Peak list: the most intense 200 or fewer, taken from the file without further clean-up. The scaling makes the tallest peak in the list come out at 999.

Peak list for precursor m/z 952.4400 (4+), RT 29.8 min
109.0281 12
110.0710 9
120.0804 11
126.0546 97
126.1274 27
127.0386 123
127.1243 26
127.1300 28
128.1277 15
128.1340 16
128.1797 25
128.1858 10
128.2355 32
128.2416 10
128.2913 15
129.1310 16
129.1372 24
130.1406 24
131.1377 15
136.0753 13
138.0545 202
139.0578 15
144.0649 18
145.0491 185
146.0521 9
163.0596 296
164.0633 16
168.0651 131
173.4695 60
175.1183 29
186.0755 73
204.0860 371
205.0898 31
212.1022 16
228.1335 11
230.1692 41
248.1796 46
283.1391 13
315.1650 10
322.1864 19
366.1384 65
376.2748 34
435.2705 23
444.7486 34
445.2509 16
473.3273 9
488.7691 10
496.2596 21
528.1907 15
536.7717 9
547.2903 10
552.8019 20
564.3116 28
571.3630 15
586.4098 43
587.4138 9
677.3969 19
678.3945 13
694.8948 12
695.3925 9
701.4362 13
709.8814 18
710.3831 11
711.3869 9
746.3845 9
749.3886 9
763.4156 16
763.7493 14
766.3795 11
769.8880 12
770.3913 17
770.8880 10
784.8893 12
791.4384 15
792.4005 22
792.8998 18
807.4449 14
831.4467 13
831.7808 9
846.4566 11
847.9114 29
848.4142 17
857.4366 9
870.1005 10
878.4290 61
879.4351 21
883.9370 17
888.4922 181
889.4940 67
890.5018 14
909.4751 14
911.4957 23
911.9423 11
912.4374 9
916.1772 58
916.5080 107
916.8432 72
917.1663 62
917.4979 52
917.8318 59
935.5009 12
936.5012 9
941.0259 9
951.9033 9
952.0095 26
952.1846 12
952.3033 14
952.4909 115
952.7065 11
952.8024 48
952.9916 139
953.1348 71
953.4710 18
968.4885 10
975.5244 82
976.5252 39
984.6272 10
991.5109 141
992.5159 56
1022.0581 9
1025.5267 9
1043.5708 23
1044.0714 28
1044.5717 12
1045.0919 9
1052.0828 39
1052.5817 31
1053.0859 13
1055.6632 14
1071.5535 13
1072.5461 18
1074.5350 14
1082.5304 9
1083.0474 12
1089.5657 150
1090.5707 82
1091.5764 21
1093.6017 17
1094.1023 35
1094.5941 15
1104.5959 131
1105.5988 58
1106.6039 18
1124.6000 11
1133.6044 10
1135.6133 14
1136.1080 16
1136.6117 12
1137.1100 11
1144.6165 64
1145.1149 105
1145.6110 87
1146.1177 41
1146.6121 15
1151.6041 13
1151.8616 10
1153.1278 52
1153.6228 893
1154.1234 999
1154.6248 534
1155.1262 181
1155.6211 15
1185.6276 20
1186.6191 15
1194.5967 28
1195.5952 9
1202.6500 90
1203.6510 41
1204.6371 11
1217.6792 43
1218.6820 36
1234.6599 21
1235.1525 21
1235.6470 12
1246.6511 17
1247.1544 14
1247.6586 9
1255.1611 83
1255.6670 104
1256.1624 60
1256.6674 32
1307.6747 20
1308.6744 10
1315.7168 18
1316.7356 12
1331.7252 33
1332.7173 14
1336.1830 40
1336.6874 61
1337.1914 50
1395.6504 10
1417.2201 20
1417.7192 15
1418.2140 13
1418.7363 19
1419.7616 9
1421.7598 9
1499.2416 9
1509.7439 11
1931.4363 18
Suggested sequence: [TMT6plex]-N[Glycan:HexNAc2Hex8]TTELILNSPNIEIFR at M+1
Probability correct: 90%
Next best: nothing close
Modified residues: a TMT 6/10/11-plex tag on the N-terminus and an N-glycan of composition HexNAc2Hex8 on N1
Elemental formula: C155[13C]4H262N25[15N]O79
Theoretical neutral mass: 3804.7388 Da
Share of listed intensity explained: 57%
Bonds covered: 10 of 15
Organism: Chaetomium thermophilum
Stretches of unproven order: N1-I6
Annotation: 175.1183 is y1 | 322.1864 is y2 | 435.2705 is y3 | 564.3116 is y4 | 677.3969 is y5 | 791.4384 is y6 | 888.4922 is y7 | 444.7486 is y7^2 | 975.5244 is y8 | 1089.5657 is y9 | 1202.6500 is y10 | 547.2903 is y4-NH3 | 1071.5535 is y9-H2O | 1072.5461 is y9-NH3 | 1185.6276 is y10-NH3 | 138.0545 is HexNAc fragment oxonium | 144.0649 is HexNAc fragment oxonium | 168.0651 is HexNAc-2H2O oxonium | 186.0755 is HexNAc-H2O oxonium | 204.0860 is HexNAc oxonium | 366.1384 is HexHexNAc oxonium | 528.1907 is Hex2HexNAc oxonium | 1052.0828 is Y0^2 | 1153.6228 is Y1^2 | 1255.1611 is Y2^2 | 1336.1830 is Y3^2 | 1417.2201 is Y4^2 | 952.1846 is precursor^4 | 212.1022 is internal-PN | 228.1335 is internal-LN | 315.1650 is internal-LNS | 120.0804 is immonium F | 230.1692 is intact tag | 126.1274 is reporter ion | 127.1243 is reporter ion | 127.1300 is reporter ion | 128.1277 is reporter ion | 128.1340 is reporter ion | 129.1310 is reporter ion | 129.1372 is reporter ion | 130.1406 is reporter ion | 131.1377 is reporter ion | 139.0578 is HexNAc fragment oxonium M+1 | 205.0898 is HexNAc oxonium M+1 | 445.2509 is y7^2 M+1 | 678.3945 is y5 M+1 | 889.4940 is y7 M+1 | 890.5018 is y7 M+2 | 976.5252 is y8 M+1 | 1052.5817 is Y0^2 M+1 | 1053.0859 is Y0^2 M+2 | 1090.5707 is y9 M+1 | 1091.5764 is y9 M+2 | 1154.1234 is Y1^2 M+1 | 1154.6248 is Y1^2 M+2 | 1155.1262 is Y1^2 M+3 | 1203.6510 is y10 M+1 | 1255.6670 is Y2^2 M+1 | 1256.1624 is Y2^2 M+2 | 1256.6674 is Y2^2 M+3 | 1336.6874 is Y3^2 M+1 | 1337.1914 is Y3^2 M+2 | 1417.7192 is Y4^2 M+1 | 1418.2140 is Y4^2 M+2

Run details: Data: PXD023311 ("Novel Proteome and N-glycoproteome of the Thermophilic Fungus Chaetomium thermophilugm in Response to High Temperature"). Sampled organism(s): Thermochaetoides thermophila. enzyme=trypsin. Instrument: Q Exactive Plus, HCD.